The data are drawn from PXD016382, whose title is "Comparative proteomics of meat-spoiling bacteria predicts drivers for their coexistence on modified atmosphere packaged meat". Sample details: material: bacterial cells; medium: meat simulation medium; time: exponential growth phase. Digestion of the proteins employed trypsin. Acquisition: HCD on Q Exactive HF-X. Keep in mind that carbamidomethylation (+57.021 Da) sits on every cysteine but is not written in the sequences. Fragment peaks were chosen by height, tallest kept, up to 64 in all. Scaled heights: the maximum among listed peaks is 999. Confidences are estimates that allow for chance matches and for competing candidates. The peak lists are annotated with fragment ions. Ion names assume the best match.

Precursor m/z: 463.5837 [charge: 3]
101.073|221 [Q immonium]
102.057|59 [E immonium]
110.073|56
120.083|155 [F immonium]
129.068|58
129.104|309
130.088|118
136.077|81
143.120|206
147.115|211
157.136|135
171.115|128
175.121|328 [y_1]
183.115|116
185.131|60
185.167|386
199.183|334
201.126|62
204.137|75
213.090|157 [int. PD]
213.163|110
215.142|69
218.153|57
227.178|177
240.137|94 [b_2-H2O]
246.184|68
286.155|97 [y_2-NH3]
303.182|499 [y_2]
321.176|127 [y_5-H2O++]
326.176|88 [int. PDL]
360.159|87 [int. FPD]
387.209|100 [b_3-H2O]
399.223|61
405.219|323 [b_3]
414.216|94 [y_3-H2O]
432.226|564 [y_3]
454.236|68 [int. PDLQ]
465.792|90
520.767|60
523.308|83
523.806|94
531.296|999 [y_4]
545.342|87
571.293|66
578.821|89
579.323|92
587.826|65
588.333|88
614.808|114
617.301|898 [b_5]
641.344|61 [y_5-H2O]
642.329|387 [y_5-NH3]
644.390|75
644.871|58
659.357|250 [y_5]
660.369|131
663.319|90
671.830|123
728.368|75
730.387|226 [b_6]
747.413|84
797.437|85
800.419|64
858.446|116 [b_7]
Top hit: KEFPDLQVEQR 99%
Modified residues: none | Chemical formula: C61H97N17O20 | Backbone bonds with an ion: 7 of 10 | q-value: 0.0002